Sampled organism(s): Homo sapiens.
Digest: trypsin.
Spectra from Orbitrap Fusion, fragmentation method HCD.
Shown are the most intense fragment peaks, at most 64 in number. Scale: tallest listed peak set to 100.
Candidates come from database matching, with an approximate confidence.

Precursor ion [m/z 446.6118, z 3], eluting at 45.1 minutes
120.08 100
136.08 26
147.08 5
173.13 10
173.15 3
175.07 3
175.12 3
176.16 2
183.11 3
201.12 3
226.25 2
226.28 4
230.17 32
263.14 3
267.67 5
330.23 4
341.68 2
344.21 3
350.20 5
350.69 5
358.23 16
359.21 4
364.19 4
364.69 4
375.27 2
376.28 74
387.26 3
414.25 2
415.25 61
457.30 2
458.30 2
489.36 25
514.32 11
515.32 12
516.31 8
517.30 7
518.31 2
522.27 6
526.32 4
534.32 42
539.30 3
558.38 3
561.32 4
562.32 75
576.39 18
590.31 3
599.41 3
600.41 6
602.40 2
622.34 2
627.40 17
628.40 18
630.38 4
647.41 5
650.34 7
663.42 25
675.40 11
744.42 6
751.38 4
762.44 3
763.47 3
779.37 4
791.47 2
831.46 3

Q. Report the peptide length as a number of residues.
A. Number of residues: 8.

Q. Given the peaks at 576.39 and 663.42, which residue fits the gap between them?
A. For a gap of 87.03, the match is serine (S), with residue mass 87.03.

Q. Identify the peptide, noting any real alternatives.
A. (tmt)-QGFISSLK(tmt)
Match confidence: 99%
Next best: none close

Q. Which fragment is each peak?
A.
ion	m/z
y1+ +K(tmt)	376.28
y2+ +L	489.36
y3+ +S	576.39
y4+ +S	663.42
b1+ +(tmt)-Q	358.23
b2+ +G	415.25
b3+ +F	562.32
b4+ +I	675.40
b5+ +S	762.44
y3-H2O+	558.38
b5-H2O+	744.42
b6-H2O+	831.46
a1+	330.23
a2+	387.26
a3+	534.32
a4+	647.41
internal-SS-CO	147.08
internal-IS-CO	173.13
internal-SS	175.07
internal-IS-H2O	183.11
internal-IS	201.12
F immonium	120.08
whole tag	230.17

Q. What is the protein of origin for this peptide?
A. SEC23-interacting protein (SEC23IP, Q9Y6Y8), residues 872 to 879.

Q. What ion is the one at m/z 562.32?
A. m/z 562.32, ion b3+, the first 3 residues (QGF), charge 1+.

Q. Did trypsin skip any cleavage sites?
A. None were missed.

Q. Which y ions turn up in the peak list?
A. y1, y2, y3 and y4.